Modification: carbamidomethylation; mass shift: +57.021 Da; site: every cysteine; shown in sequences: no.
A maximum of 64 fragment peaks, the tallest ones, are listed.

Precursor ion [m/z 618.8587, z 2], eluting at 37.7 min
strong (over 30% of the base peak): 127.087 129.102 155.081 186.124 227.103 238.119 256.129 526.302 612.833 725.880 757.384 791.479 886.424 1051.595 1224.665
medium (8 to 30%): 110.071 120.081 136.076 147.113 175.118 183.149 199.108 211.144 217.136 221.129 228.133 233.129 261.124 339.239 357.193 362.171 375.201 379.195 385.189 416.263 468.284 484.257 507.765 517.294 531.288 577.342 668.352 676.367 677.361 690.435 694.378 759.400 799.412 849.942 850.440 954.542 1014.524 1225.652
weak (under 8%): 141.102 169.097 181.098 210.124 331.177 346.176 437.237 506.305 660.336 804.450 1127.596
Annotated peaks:
175.118,y1+ +R
506.305,y4+ +LAF
577.342,y5+ +A
690.435,y6+ +I
791.479,y7+ +T
954.542,y8+ +Y
1051.595,y9+ +P
526.302,y9++
186.124,b2+ +GK
517.294,y9-H2O++
169.097,b2-NH3+
362.171,PYT internal
120.081,imm(F)
136.076,imm(Y)
Top candidate: GKPYTIALAFR - 99%
Chemical formula: C59H93N15O14 | Error: +0.2 ppm | Share of listed intensity explained: 26% | Bonds covered: 7 of 10 | Protein match: 5-formyltetrahydrofolate cyclo-ligase (mthfs, A0A2U9BDS6) | Residues: 165-175 | Neutral mass: 1235.703 Da | Order not shown by the fragments: G1-K2, L8-F10
Probably mixed in: GPTFPEPLKEPEDLQR, 3+, precursor 618.32. Ions: b2+ 155.081, b3+ 256.129, y3+ 416.263, y4+ 531.288, y5+ 660.336, y6+ 757.384, y7+ 886.424, y8+ 1014.524, y10+ 1224.665

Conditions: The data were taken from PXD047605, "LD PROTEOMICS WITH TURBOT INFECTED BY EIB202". Organism: Scophthalmus maximus. Digest: trypsin. The instrument in this experiment was Q Exactive HF; ions were fragmented by HCD.